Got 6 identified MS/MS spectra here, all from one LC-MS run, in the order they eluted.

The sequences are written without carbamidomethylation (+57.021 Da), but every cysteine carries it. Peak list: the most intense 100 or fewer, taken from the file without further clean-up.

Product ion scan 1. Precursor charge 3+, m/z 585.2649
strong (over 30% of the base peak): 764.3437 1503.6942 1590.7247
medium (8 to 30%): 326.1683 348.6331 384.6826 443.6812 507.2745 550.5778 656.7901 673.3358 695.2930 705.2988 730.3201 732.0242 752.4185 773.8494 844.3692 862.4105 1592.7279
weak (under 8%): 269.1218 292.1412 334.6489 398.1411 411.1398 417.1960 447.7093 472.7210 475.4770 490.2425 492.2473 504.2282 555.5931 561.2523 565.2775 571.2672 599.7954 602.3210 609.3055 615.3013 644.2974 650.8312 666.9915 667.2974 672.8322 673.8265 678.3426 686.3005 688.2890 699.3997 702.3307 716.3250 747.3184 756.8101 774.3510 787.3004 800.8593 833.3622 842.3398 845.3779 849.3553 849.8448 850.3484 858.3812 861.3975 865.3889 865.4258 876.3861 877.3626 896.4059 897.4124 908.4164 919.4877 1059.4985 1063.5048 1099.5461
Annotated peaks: 507.27 y4 | 667.30 y5 | 764.34 y6 | 861.40 y7 | 1059.50 y9 | 1503.69 y12 | 1590.72 y13 | 411.14 b3 | 695.29 b5 | 688.29 b11++ | 490.24 y4-NH3 | 747.32 y6-NH3 | 844.37 y7-NH3 | 472.72 y8-H2O++ | 599.80 y10-NH3++ | 845.38 y7-NH3 isotope
Candidates:
  YSCQRPTPPCQGFR (99%)

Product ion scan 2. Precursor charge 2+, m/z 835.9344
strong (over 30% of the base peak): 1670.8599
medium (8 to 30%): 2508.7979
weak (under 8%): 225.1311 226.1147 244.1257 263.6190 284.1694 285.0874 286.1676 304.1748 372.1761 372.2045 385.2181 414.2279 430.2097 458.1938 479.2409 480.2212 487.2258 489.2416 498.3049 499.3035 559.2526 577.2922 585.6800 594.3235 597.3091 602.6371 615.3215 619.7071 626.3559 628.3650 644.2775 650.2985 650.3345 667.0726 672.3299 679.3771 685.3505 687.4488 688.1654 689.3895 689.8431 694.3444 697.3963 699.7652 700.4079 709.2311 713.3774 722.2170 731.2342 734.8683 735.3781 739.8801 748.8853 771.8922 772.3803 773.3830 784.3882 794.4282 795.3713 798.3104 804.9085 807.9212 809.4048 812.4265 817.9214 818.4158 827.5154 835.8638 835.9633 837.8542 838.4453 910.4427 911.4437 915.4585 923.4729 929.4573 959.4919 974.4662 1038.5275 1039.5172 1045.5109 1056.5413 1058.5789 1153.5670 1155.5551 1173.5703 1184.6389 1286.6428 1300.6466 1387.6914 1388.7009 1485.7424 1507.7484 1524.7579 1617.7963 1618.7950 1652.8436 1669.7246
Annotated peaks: 284.17 y2 | 385.22 y3 | 498.30 y4 | 626.36 y5 | 697.40 y6 | 812.43 y7 | 959.49 y8 | 1056.54 y9 | 1184.64 y10 | 650.33 y11++ | 1485.74 y12 | 372.20 b3 | 487.23 b4 | 615.32 b5 | 974.47 b8 | 1045.51 b9 | 1173.57 b10 | 1286.64 b11 | 1387.69 b12 | 694.34 b12++ | 1524.76 b13 | 1038.53 y9-H2O | 1039.52 y9-NH3 | 734.87 y12-NH3++ | 597.31 b5-H2O | 1155.56 b10-H2O | 685.35 b12-H2O++ | 1670.86 precursor | 1388.70 b12 isotope
Candidates:
  GKWDKPFDAQLTHK (90%)

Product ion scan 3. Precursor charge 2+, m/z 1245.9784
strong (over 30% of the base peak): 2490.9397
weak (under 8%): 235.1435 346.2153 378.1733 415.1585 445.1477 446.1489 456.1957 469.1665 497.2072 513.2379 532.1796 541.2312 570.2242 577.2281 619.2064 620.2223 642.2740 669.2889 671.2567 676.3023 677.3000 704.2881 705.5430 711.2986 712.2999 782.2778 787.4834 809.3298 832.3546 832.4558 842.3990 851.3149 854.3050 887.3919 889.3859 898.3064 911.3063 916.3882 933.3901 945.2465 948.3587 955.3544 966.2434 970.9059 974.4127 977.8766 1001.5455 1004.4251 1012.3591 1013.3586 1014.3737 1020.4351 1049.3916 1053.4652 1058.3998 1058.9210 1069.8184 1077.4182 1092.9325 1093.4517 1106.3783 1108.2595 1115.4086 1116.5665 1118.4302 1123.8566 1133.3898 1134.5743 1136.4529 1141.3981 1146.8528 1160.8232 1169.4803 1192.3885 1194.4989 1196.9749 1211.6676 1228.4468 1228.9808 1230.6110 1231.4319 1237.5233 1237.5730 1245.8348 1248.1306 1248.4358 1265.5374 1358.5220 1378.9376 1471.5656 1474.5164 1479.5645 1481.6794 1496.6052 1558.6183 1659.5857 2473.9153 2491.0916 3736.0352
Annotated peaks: 445.15 y3 | 532.18 y4 | 619.21 y5 | 782.28 y6 | 911.31 y7 | 1012.36 y8 | 1141.40 y9 | 1228.45 y10 | 1659.59 y14 | 378.17 b3 | 541.23 b4 | 704.29 b5 | 832.35 b6 | 933.39 b7 | 1020.44 b8 | 1479.56 b12 | 916.39 b7-NH3 | 1118.43 b9-NH3 | 235.14 a2 | 513.24 a4 | 676.30 a5 | 677.30 a5 isotope | 1013.36 y8 isotope
Candidates:
  VYDYYQTSDQSETEYSSHCE (90%)

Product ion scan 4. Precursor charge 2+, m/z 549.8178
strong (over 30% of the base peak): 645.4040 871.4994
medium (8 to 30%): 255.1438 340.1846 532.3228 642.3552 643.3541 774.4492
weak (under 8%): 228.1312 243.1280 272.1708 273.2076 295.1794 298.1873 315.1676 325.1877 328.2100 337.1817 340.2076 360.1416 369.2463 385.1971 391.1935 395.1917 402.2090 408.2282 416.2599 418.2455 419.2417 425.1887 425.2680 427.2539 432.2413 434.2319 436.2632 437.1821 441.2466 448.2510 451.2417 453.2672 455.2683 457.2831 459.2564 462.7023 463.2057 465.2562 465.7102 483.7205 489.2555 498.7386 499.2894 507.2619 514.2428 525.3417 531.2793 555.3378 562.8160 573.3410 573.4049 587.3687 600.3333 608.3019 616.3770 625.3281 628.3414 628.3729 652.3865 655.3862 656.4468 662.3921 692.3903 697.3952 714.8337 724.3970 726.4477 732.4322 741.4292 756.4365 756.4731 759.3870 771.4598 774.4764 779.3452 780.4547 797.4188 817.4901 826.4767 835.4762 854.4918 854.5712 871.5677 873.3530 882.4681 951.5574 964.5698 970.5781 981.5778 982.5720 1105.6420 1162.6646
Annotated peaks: 272.17 y2 | 419.24 y3 | 532.32 y4 | 645.40 y5 | 774.45 y6 | 871.50 y7 | 436.26 y7++ | 970.58 y8 | 228.13 b2 | 325.19 b3 | 255.14 y2-NH3 | 402.21 y3-NH3 | 628.37 y5-NH3 | 756.44 y6-H2O | 854.49 y7-NH3 | 427.25 y7-H2O++ | 662.39 b6-H2O | 340.18 internal PEI | 453.27 internal PEIL | 600.33 internal PEILF | 697.40 internal PEILFP
Candidates:
  QVPEILFPR (99%)

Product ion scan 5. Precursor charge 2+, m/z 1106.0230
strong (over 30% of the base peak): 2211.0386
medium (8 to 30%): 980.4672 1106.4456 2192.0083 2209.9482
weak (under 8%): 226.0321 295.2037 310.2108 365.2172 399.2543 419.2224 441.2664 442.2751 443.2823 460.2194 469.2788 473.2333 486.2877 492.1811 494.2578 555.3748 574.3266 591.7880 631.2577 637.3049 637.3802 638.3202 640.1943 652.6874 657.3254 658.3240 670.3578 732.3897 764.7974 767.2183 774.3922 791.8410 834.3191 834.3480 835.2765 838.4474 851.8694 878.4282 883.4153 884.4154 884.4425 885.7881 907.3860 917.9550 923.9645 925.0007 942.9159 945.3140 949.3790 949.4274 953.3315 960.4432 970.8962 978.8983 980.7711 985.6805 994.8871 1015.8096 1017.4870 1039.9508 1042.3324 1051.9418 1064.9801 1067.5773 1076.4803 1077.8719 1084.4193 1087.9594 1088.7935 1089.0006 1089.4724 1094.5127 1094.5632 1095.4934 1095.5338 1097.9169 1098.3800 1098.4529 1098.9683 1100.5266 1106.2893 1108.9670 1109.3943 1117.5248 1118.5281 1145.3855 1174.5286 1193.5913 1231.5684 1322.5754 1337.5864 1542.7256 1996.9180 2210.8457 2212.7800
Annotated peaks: 365.22 y3 | 494.26 y4 | 657.33 y5 | 883.42 y7 | 980.47 y8 | 1094.51 y9 | 1193.59 y10 | 1996.92 y18 | 399.25 b4 | 486.29 b5 | 774.39 b8 | 1117.52 b11 | 1231.57 b12 | 1076.48 y9-H2O | 310.21 b3-H2O | 1100.53 b11-NH3 | 2211.04 precursor | 884.42 y7 isotope | 1118.53 b11 isotope
Candidates:
  LTLASSNSDEVNPPEYEAFK (90%)

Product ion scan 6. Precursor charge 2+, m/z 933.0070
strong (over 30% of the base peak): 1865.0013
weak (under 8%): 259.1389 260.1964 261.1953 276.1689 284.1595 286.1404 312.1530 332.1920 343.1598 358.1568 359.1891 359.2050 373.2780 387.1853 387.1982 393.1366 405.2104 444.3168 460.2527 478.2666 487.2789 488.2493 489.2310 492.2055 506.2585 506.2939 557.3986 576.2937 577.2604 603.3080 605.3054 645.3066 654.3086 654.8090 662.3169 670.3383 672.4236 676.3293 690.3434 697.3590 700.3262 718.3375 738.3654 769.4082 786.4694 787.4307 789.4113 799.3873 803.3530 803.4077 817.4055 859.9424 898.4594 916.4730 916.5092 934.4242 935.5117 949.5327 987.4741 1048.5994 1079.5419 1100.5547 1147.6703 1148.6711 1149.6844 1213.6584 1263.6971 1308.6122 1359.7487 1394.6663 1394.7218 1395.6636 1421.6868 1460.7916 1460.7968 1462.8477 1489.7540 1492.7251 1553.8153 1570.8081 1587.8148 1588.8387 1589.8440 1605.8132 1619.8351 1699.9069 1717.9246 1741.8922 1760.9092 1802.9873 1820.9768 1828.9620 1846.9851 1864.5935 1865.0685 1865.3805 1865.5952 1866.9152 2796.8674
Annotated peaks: 260.20 y2 | 373.28 y3 | 444.32 y4 | 557.40 y5 | 672.42 y6 | 786.47 y7 | 949.53 y8 | 1048.60 y9 | 1147.67 y10 | 1359.75 y12 | 1460.80 y13 | 1717.92 y15 | 276.17 b2 | 405.21 b3 | 506.26 b4 | 603.31 b5 | 718.34 b6 | 817.41 b7 | 916.47 b8 | 1079.54 b9 | 1308.61 b11 | 654.81 b11++ | 1421.69 b12 | 1492.73 b13 | 1605.81 b14 | 803.41 b14++ | 859.94 b15++ | 1699.91 y15-H2O | 387.20 b3-H2O | 488.25 b4-H2O | 489.23 b4-NH3 | 700.33 b6-H2O | 799.39 b7-H2O | 898.46 b8-H2O | 478.27 a4 | 690.34 a6 | 789.41 a7 | 1865.00 precursor | 1148.67 y10 isotope
Candidates:
  FKETPDVVYNDIALLK (99%)

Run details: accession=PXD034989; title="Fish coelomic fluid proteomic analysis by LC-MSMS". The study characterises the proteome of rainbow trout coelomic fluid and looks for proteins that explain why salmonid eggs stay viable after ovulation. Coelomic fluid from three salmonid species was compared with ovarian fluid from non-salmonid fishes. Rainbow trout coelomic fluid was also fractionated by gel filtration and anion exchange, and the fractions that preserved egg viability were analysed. Protein digestion was performed with trypsin. Instrument for these spectra: timsTOF Pro.